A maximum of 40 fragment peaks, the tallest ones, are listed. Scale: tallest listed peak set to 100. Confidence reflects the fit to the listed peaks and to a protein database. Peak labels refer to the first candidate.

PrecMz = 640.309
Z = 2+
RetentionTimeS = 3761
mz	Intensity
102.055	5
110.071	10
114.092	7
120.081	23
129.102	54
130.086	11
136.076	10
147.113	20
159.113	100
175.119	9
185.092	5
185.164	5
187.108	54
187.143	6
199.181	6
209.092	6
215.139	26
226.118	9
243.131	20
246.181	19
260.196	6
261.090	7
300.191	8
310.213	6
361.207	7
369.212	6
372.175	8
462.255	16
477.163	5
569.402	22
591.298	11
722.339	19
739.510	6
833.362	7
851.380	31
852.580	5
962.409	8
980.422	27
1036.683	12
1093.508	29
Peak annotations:
mz,ion
147.113,y1 +K
246.181,y2 +V
361.207,y3 +D
462.255,y4 +T
591.298,y5 +E
722.339,y6 +M
851.380,y7 +E
980.422,y8 +E
1093.508,y9 +L
187.108,b2 +SV
300.191,b3 +L
129.102,y1-H2O
130.086,y1-NH3
833.362,y7-H2O
962.409,y8-H2O
159.113,a2
215.139,int LE-CO
243.131,int LE
261.090,int EM
372.175,int LEE
477.163,int METD
102.055,immonium E
Best candidate: SVLEEMETDVK
Estimated probability: 99%
Mods: none
Matched intensity: 76%
Cleavages seen: 9 of 10
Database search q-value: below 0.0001
From protein: Cullin-7 (CUL7, Q14999)
Organism: Homo sapiens
Order not fixed by the main ion series: S1-V2

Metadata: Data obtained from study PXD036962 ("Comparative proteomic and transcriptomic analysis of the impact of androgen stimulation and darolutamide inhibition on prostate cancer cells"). The specimen is from Homo sapiens. Sample conditions: strain: VCaP; material: prostate cancer cell line. The protein sample was treated with trypsin for digestion. Spectra were acquired by HCD fragmentation; the instrument was Q Exactive Plus.